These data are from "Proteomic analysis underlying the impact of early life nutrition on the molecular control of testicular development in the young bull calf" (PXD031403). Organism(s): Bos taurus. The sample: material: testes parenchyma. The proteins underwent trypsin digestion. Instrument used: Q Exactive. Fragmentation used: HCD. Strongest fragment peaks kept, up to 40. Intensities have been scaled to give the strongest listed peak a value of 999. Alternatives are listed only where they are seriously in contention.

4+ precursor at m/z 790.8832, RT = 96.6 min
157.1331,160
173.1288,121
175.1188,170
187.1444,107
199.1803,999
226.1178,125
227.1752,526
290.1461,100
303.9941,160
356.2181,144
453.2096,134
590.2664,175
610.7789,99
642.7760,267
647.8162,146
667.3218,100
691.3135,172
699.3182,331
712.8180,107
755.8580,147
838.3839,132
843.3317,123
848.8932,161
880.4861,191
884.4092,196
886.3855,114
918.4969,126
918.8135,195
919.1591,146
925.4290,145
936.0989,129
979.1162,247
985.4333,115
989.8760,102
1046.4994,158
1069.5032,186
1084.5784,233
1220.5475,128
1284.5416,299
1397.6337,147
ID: LLEMNLM[Oxidation]HAPQVADAILGNQM[Oxidation]FTHYDR, weak, 60%; LLEM[Oxidation]NLMHAPQVADAILGNQM[Oxidation]FTHYDR, very weak, 35%
Observed mass: 3159.504 Da
Explained peaks under the best match: 199.1803 = a2 | 227.1752 = b2 | 699.3182 = y11++ | 1284.5416 = y10 | 642.7760 = y10++ | 884.4092 = y15++ | 590.2664 = y4 | 691.3135 = y5 | 175.1188 = y1 | 848.8932 = y14++ | 1046.4994 = y18++ | 755.8580 = y12++ | 1397.6337 = y11 | 647.8162 = b11++ | 925.4290 = y16-NH3++ | 356.2181 = b3 | 453.2096 = y3 | 838.3839 = y6 | 1220.5475 = y10-CH4SO | 226.1178 = internal PQ | 667.3218 = y11-CH4SO++ | 290.1461 = y2 | 610.7789 = y10-CH4SO++